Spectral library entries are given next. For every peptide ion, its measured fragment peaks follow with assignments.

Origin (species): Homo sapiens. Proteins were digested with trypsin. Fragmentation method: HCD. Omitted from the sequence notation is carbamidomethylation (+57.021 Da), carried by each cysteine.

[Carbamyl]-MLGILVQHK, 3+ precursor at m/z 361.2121
101.071	7	Imm-Q
110.071	19	Imm-H
120.081	8	?
129.102	14	y1-18
130.086	13	y1-17
143.118	43	internal-LG-28
147.059	14	a1
147.113	29	y1
156.077	8	?
171.113	16	internal-LG
175.119	5	?
183.077	16	?
185.165	7	?
200.103	29	?
215.628	16	?
221.103	6	?
233.165	4	?
243.116	7	?
248.114	16	?
249.098	24	?
256.153	17	y4^2+
260.143	98	a2
260.197	16	?
261.160	9	?
266.125	12	internal-QH
266.161	19	y2-18
267.109	6	?
284.172	52	y2
284.197	15	internal-LGI
288.138	39	b2
312.695	27	y5^2+
316.205	9	?
330.875	5	?
331.209	5	?
343.200	5	?
343.702	11	?
345.160	100	b3
365.193	15	internal-VQH
369.237	7	y6^2+
376.209	4	?
377.194	8	?
394.220	39	y3-18
395.204	54	y3-17
397.281	4	internal-LGIL
397.748	44	y7^2+
407.265	11	?
412.230	36	y3
430.248	53	a4
454.290	17	y8^2+
458.243	99	b4
476.262	6	?
478.278	4	internal-LVQH
494.272	4	y4-17
511.299	89	y4
520.350	31	?
521.353	35	?
526.306	4	?
543.332	14	a5
571.328	26	b5
624.383	60	y5
631.381	12	?
632.385	21	?
649.414	7	?
794.489	11	y7
Assignment confidence: 99%